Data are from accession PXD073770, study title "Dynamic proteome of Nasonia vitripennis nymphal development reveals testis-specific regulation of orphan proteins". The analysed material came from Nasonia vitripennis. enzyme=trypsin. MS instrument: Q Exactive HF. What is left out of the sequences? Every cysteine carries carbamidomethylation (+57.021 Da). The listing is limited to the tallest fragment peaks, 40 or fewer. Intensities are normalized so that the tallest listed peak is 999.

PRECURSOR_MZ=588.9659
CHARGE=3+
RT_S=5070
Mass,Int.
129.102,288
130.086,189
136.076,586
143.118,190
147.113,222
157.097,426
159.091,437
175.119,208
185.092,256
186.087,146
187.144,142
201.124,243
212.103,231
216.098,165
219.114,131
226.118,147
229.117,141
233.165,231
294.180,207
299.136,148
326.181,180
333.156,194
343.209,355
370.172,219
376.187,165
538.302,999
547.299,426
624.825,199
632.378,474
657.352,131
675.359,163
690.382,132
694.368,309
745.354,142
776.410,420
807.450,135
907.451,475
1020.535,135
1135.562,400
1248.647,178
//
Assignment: SPNAFLDIMTHPFFK
P(correct): 99%
Elemental formula: C84H121N19O21S
Theoretical neutral mass: 1763.8705 Da
Cleavages seen: 12 of 14
Neutral mass: 1763.876 Da
Residues the ladder does not order: S1-P2, P12-F13
Peak assignments: 147.113 -> y1; 294.180 -> y2; 538.302 -> y4; 675.359 -> y5; 776.410 -> y6; 907.451 -> y7; 1020.535 -> y8; 1135.562 -> y9; 1248.647 -> y10; 624.825 -> y10++; 185.092 -> b2; 299.136 -> b3; 370.172 -> b4; 745.354 -> b7; 129.102 -> y1-H2O; 130.086 -> y1-NH3; 157.097 -> a2; 186.087 -> int NA; 201.124 -> int LD-CO; 212.103 -> int PN; 219.114 -> int AF; 229.117 -> int LD; 333.156 -> int NAF; 376.187 -> int FLD